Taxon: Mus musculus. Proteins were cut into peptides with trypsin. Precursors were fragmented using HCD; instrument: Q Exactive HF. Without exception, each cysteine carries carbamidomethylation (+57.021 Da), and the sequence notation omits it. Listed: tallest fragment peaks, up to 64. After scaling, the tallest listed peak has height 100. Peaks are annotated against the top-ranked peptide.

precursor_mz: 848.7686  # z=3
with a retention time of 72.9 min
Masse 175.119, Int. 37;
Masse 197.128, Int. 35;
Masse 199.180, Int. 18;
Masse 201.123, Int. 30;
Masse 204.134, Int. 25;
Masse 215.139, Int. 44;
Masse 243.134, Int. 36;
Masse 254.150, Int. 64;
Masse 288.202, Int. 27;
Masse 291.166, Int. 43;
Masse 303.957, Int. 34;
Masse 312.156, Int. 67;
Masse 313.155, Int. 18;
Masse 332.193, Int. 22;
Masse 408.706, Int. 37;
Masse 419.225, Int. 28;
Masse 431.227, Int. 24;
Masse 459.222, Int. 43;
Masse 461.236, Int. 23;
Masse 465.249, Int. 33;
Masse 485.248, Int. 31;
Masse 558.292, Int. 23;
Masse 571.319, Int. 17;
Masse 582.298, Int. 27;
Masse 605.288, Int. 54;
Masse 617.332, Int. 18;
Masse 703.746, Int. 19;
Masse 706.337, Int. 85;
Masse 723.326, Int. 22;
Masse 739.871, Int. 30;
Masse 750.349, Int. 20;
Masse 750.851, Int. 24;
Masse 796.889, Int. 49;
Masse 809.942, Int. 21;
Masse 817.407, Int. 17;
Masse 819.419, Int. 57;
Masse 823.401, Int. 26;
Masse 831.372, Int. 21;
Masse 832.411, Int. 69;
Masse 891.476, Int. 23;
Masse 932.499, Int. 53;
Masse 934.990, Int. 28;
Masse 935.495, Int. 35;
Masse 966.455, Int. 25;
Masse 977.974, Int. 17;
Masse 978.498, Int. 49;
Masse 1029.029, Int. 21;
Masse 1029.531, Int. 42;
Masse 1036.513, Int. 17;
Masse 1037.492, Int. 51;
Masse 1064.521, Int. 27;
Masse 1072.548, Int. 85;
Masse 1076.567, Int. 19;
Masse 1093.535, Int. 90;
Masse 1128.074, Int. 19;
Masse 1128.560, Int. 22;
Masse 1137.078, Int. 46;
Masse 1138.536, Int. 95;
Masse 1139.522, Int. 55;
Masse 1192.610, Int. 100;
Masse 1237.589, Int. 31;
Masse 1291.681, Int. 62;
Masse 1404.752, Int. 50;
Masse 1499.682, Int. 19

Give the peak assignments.
- 204.13: y2
- 254.15: b3-H2O
- 291.17: y3
- 809.94: y15^2+
- 823.40: y7
- 891.48: y16^2+
- 934.99: y17^2+
- 935.50: y17^2+ isotope
- 978.50: y18^2+
- 1029.03: y19^2+
- 1029.53: y19^2+ isotope
- 1036.51: y9
- 1072.55: y20^2+
- 1093.54: y10
- 1128.07: y21-H2O^2+
- 1128.56: y21-NH3^2+
- 1137.08: y21^2+
- 1192.61: y11
- 1291.68: y12
- 1404.75: y13

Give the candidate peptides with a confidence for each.
1) ASIESTSSYTLLVVGNVNRFDSGK	confident